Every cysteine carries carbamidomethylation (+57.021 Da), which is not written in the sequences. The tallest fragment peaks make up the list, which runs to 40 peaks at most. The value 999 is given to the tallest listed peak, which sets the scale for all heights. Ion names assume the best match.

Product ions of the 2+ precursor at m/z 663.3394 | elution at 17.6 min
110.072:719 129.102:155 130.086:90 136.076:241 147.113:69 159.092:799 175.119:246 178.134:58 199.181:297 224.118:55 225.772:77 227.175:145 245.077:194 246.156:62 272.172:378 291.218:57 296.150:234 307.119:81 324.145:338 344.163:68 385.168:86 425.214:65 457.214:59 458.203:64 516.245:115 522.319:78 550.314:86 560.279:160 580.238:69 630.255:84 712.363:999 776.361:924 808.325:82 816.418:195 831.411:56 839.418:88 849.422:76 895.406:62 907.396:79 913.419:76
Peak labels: y1 (147.113), y5 (580.238), y7 (776.361), y8 (913.419), y8++ (457.214), b2 (227.175), b4 (550.314), y1-H2O (129.102), y1-NH3 (130.086), y5-CH4SO (516.245), y7-CH4SO (712.363), y8-CH4SO (849.422), y8-H2O (895.406), y8-CH4SO++ (425.214), a2 (199.181), a4 (522.319), internal-WH-CO (296.150), internal-WH (324.145), internal-PVM[+15.9949] (344.163), internal-PVM[+15.9949]N (458.203), internal-PVM[+15.9949]NGD (630.255), imm H (110.072), imm W (159.092)
Assignment: LLWHPVM[+15.9949]NGDK
Estimated confidence: secure
Precursor error: +3.4 ppm | Protein match: Myoferlin (Myof, Q69ZN7) | Measured neutral mass: 1324.664 Da | Residues the ladder does not order: P5-V6, M7-D10

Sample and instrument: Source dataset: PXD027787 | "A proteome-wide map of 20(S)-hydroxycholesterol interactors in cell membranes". The sample is from Mus musculus. Experimental condition: strain: NIH3T3; material: cell lysate; extract: biotinylated 20(S)-hydroxycholesterol probe pulldown. Proteins were subjected to digestion with trypsin. Fragmentation was carried out by HCD.